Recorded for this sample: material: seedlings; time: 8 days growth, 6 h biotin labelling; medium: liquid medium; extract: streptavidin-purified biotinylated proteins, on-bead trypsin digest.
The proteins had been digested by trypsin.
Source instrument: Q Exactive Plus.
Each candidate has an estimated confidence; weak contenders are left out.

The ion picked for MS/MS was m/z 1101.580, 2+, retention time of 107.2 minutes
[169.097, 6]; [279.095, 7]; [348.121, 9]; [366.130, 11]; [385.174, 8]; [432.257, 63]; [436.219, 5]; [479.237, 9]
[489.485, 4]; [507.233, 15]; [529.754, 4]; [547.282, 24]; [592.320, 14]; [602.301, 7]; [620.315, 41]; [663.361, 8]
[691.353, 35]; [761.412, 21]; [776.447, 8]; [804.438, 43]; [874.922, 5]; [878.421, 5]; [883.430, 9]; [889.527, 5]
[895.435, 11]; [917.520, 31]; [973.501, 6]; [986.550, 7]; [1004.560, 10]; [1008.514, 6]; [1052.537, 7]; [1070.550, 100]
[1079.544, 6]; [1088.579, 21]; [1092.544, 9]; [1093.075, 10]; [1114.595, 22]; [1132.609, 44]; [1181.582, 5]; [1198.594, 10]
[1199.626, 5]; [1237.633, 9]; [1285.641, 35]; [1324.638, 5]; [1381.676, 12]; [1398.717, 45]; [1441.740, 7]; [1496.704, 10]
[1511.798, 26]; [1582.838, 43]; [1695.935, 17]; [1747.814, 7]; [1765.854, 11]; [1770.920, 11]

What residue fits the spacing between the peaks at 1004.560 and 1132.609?
A gap of 128.049 fits glutamine (Q), residue mass 128.059.

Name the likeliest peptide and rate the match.
GGGPTHLAILSQPPDTIN[Deamidated]GSLR
How sure: 99%

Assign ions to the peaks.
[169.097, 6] [unassigned]; [279.095, 7] [unassigned]; [348.121, 9] [unassigned]; [366.130, 11] [unassigned]; [385.174, 8] [unassigned]; [432.257, 63] [y4]; [436.219, 5] [unassigned]; [479.237, 9] [a6]
[489.485, 4] [unassigned]; [507.233, 15] [b6]; [529.754, 4] [unassigned]; [547.282, 24] [y5]; [592.320, 14] [a7]; [602.301, 7] [b7-H2O]; [620.315, 41] [b7]; [663.361, 8] [a8]
[691.353, 35] [b8]; [761.412, 21] [y7]; [776.447, 8] [unassigned]; [804.438, 43] [b9]; [874.922, 5] [unassigned]; [878.421, 5] [unassigned]; [883.430, 9] [unassigned]; [889.527, 5] [a10]
[895.435, 11] [unassigned]; [917.520, 31] [b10]; [973.501, 6] [y9]; [986.550, 7] [b11-H2O]; [1004.560, 10] [b11]; [1008.514, 6] [unassigned]; [1052.537, 7] [y10-H2O]; [1070.550, 100] [y10]
[1079.544, 6] [unassigned]; [1088.579, 21] [unassigned]; [1092.544, 9] [unassigned]; [1093.075, 10] [p-NH3++]; [1114.595, 22] [b12-H2O]; [1132.609, 44] [b12]; [1181.582, 5] [y11-NH3]; [1198.594, 10] [y11]
[1199.626, 5] [unassigned]; [1237.633, 9] [unassigned]; [1285.641, 35] [y12]; [1324.638, 5] [unassigned]; [1381.676, 12] [y13-NH3]; [1398.717, 45] [y13]; [1441.740, 7] [b15]; [1496.704, 10] [unassigned]
[1511.798, 26] [y14]; [1582.838, 43] [y15]; [1695.935, 17] [y16]; [1747.814, 7] [unassigned]; [1765.854, 11] [unassigned]; [1770.920, 11] [b18]

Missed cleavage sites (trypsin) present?
No site was missed.